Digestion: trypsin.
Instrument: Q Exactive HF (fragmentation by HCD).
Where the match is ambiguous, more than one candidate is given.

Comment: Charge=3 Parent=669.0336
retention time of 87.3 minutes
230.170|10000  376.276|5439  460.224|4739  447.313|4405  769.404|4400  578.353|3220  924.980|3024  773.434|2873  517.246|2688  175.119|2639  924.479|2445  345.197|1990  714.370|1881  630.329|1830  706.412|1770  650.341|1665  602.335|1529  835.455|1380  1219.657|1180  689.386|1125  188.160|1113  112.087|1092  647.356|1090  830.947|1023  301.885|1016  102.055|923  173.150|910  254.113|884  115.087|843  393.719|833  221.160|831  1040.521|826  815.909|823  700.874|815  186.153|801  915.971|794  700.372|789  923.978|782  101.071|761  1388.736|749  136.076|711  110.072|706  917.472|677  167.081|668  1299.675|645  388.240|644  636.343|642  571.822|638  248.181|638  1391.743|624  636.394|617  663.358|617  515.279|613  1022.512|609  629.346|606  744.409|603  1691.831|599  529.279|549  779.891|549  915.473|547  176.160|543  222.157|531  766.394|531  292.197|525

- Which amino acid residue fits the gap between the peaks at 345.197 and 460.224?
  Measured gap 115.027 versus residue mass 115.027: a match to asparagine (N) with deamidation.

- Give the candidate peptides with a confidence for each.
  [TMT6plex]-DN[Deamidated]GIRPSSLEQMAK[TMT6plex], 99%

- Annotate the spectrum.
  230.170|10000[cleaved tag]  376.276|5439[y1]  460.224|4739[b2]  447.313|4405[y2]  769.404|4400[b5-NH3]  578.353|3220[y3]  924.980|3024[n/a]  773.434|2873[y12++]  517.246|2688[b3]  175.119|2639[n/a]  924.479|2445[n/a]  345.197|1990[b1]  714.370|1881[b11++]  630.329|1830[b4]  706.412|1770[y4]  650.341|1665[b10++]  602.335|1529[a4]  835.455|1380[y5]  1219.657|1180[y9]  689.386|1125[y4-NH3]  188.160|1113[n/a]  112.087|1092[R-NH3 immonium]  647.356|1090[n/a]  830.947|1023[y13++]  301.885|1016[n/a]  102.055|923[E immonium]  173.150|910[n/a]  254.113|884[n/a]  115.087|843[n/a]  393.719|833[b5++]  221.160|831[n/a]  1040.521|826[b8-NH3]  815.909|823[n/a]  700.874|815[n/a]  186.153|801[n/a]  915.971|794[n/a]  700.372|789[n/a]  923.978|782[n/a]  101.071|761[Q immonium]  1388.736|749[n/a]  136.076|711[n/a]  110.072|706[n/a]  917.472|677[n/a]  167.081|668[n/a]  1299.675|645[b10]  388.240|644[n/a]  636.343|642[n/a]  571.822|638[n/a]  248.181|638[n/a]  1391.743|624[n/a]  636.394|617[n/a]  663.358|617[p-NH3+++]  515.279|613[n/a]  1022.512|609[n/a]  629.346|606[n/a]  744.409|603[n/a]  1691.831|599[n/a]  529.279|549[b8++]  779.891|549[b12++]  915.473|547[n/a]  176.160|543[n/a]  222.157|531[n/a]  766.394|531[n/a]  292.197|525[n/a]

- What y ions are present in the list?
  y1, y2, y3, y4, y5, y9, y12 and y13.